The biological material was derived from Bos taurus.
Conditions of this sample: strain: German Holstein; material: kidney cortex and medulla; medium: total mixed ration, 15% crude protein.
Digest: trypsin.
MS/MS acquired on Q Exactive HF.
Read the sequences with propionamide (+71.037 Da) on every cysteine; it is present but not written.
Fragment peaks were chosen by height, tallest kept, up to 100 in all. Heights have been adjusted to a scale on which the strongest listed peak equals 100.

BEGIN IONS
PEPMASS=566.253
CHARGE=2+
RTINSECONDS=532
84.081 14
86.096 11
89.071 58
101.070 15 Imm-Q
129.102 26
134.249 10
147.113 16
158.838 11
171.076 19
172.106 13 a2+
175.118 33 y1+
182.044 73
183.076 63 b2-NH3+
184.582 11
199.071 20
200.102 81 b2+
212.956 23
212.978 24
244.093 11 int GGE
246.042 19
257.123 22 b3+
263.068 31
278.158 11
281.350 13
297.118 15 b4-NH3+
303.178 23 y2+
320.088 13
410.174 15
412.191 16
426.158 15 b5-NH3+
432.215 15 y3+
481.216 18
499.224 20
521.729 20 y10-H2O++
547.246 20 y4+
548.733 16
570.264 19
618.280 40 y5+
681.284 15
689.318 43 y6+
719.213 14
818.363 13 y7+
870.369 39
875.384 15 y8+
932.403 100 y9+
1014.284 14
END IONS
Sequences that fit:
#1 AQGGEAADEQR, confident
Formula: C43H70N16O20
Share of listed intensity explained: 49%
Cleavages seen: 9 of 10
Order not shown by the fragments: A1-Q2